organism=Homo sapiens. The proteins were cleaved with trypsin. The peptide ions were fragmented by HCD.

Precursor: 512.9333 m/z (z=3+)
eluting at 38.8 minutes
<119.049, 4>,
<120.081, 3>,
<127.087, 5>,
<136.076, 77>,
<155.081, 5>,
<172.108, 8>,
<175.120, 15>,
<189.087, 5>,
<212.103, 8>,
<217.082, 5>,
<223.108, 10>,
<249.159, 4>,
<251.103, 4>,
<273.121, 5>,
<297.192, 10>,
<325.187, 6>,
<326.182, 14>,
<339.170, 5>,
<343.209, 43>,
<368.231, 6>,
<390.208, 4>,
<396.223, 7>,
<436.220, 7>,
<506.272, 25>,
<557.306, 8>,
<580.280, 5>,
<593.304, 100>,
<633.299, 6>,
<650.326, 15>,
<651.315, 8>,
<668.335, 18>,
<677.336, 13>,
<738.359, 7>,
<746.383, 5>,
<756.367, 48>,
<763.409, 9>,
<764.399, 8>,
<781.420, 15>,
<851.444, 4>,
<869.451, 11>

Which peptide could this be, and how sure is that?
GPGLASGQLYSYPAR
Estimated confidence: firm

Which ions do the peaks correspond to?
593.304 y5; 136.076 imm. Y; 756.367 y6; 343.209 y3; 506.272 y4; 668.335 b8; 650.326 b8-H2O; 781.420 b9; 175.120 y1; 326.182 y3-NH3; 869.451 y7; 297.192 a4; 223.108 int YS-CO; 763.409 b9-H2O; 212.103 b3; 651.315 b8-NH3; 764.399 b9-NH3; 172.108 y3²⁺; 738.359 y6-H2O; 396.223 b5; 325.187 b4; 368.231 a5; 155.081 b2; 127.087 a2; 273.121 int SGQ; 851.444 y7-H2O; 251.103 int YS

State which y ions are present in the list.
y1, y3, y4, y5, y6 and y7.

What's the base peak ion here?
Ion y5 is the peak at m/z 593.304: the last 5 residues (SYPAR), charge 1+.

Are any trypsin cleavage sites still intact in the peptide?
None present.